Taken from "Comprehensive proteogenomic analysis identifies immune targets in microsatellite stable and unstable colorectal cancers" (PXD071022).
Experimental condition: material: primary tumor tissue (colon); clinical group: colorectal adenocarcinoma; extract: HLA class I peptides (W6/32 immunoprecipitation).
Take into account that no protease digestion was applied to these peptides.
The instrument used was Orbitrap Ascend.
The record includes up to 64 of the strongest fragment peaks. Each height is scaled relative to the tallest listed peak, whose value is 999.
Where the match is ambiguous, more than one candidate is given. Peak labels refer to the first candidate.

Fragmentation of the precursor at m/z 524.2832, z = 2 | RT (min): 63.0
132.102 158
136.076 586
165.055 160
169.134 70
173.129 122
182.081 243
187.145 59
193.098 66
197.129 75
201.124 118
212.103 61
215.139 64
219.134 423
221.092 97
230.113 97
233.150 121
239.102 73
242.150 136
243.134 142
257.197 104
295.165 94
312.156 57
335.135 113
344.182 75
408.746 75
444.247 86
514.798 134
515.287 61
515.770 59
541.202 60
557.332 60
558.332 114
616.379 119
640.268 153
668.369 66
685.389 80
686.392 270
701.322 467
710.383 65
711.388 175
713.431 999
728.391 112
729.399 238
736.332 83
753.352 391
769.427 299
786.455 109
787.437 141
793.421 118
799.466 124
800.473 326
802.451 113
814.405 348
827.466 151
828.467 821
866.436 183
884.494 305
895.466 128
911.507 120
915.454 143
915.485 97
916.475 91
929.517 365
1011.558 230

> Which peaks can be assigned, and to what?
132.102  y(1)+
616.379  y(5)+
713.431  y(6)+
884.494  y(8)+
221.092  b(2)+
335.135  b(3)+
193.098  a(2)+
515.770  p-NH3++
136.076  imm. Y

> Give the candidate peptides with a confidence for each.
YGNPNTLRL
Assignment confidence: confident

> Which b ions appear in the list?
b2 and b3.

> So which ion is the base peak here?
The ion y(6)+ accounts for m/z 713.431: the last 6 residues (PNTLRL), charge 1+.